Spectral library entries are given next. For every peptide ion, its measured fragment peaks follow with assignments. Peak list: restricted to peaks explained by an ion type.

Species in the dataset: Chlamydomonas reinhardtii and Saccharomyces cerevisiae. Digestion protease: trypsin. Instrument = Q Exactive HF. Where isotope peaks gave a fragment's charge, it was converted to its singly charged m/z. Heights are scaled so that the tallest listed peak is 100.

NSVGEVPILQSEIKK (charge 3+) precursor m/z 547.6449
129.102|58.4 y1-H2O
130.087|15.6 y1-NH3
147.113|25.2 y1
174.088|12.4 a2
202.083|11.4 b2
283.140|7.5 b3-H2O
286.139|20.9 int VGE
301.151|6.2 b3
604.367|7.9 y5
732.424|11.0 y6
845.508|23.9 y7
1055.646|100.0 y9
1154.712|7.6 y10
Match confidence: confident

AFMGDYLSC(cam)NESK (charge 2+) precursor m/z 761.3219
120.081|74.8 immonium F
129.102|35.7 y1-H2O
130.087|10.2 y1-NH3
136.076|35.2 immonium Y
147.113|21.9 y1
173.129|29.2 int LS-CO
191.118|95.4 a2
201.124|21.4 int LS
219.113|80.8 b2
234.146|18.7 y2
304.097|21.1 int MGD
477.231|11.0 y4
637.256|26.0 y5
724.293|100.0 y6
837.376|52.2 y7
1000.435|44.1 y8
1115.468|24.0 y9
1172.489|78.0 y10
1303.524|31.8 y11
Match confidence: confident

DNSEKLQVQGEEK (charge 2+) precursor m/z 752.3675
129.102|100.0 y1-H2O
130.086|19.8 y1-NH3
147.113|40.7 y1
230.077|28.3 b2
258.145|28.8 y2-H2O
276.156|23.6 y2
299.098|11.7 b3-H2O
317.109|13.4 b3
428.141|11.9 b4-H2O
462.217|35.2 y4
573.252|31.3 y5-NH3
590.281|19.3 y5
637.831|11.6 y11++
687.328|18.4 b6
689.345|26.7 y6
694.851|11.4 y12++
800.382|10.5 y7-NH3
815.382|10.7 b7
817.399|34.0 y7
914.457|11.8 b8
930.484|55.8 y8
1058.582|26.6 y9
Match confidence: confident

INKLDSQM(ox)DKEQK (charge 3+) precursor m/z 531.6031
129.102|100.0 y1-H2O
130.087|19.0 y1-NH3
147.113|34.9 y1
200.140|9.7 a2
211.108|13.8 b2-NH3
228.134|23.2 b2
257.161|15.3 y2-H2O
258.144|26.2 y2-NH3
275.172|11.1 y2
356.229|9.5 b3
386.204|13.9 y3-H2O
647.340|12.7 y5
794.367|11.2 y6
945.465|9.2 y8-CH4SO
1009.463|22.0 y8
1060.490|14.1 y9-CH4SO
1124.488|32.5 y9
1173.573|18.6 y10-CH4SO
1237.574|40.7 y10
1365.666|40.6 y11
1415.712|15.0 y12-CH4SO
1479.709|25.4 y12
Match confidence: confident